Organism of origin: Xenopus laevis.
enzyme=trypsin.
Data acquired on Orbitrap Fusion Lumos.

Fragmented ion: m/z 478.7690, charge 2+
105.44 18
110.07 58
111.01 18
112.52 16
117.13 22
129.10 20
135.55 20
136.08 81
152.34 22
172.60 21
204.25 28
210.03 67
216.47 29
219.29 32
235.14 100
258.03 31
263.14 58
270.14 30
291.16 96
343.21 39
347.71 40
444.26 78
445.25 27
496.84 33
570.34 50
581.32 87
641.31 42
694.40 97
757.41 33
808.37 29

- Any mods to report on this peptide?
  No modification to report.

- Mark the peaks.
  110.07 imm(H), 136.08 imm(Y), 235.14 a2, 263.14 b2, 270.14 int. TAP, 291.16 y5 2+, 343.21 y3, 347.71 y6 2+, 444.26 y4, 581.32 y5, 694.40 y6

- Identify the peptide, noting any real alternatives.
  YVLHTAPR (98%)